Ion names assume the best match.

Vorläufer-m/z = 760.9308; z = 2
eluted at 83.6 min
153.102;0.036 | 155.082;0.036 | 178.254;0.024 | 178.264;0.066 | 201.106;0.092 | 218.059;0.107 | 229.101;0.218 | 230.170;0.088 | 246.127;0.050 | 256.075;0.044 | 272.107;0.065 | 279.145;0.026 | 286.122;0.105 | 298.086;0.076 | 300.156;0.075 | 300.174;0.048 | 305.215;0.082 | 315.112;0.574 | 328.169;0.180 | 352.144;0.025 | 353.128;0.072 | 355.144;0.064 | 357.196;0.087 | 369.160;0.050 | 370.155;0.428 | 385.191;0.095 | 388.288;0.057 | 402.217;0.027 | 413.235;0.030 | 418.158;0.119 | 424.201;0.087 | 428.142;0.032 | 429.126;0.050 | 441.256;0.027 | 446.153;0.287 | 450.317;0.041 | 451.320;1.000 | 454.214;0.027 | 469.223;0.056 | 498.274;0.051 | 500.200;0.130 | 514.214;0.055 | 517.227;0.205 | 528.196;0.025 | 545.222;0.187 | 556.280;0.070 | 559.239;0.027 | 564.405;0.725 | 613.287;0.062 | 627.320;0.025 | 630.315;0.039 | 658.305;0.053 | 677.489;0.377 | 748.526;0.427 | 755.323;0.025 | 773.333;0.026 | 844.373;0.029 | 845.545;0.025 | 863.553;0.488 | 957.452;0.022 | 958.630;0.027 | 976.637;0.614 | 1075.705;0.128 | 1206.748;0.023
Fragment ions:
  451.320 y1
  564.405 y2
  677.489 y3
  748.526 y4
  863.553 y5
  976.637 y6
  1075.705 y7
  1206.748 y8
  218.059 b2
  315.112 b3
  446.153 b4
  545.222 b5
  658.305 b6
  773.333 b7
  844.373 b8
  957.452 b9
  845.545 y5-H2O
  958.630 y6-H2O
  428.142 b4-H2O
  755.323 b7-H2O
  418.158 a4
  517.227 a5
  630.315 a6
  155.082 internal-GP
  201.106 internal-PM-CO
  229.101 internal-PM
  286.122 internal-GPM
  300.156 internal-LDA
  328.169 internal-PMV
  385.191 internal-GPMV
  441.256 internal-PMVL
  556.280 internal-PMVLD
  627.320 internal-PMVLDA
  305.215 intact tag
Peptide matches: {"C[Carbamidomethyl]GPMVLDALIK[TMTpro]": 0.99}
Chemical formula: C61[13C]7H118N14[15N]2O18S2
Monoisotopic mass: 1519.8427 Da
Precursor error: +2.9 ppm
Explained intensity: 77%
Cleavages seen: 9 of 10
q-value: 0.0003
Organism: Mus musculus
Order not fixed by the main ion series: C1-G2

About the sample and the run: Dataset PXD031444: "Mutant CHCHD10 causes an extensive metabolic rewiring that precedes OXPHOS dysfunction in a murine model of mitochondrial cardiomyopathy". Organism: Mus musculus. Sample conditions: material: heart. The protease here was trypsin. The peptide ions were fragmented by HCD; the mass spectrometer was Orbitrap Fusion Lumos.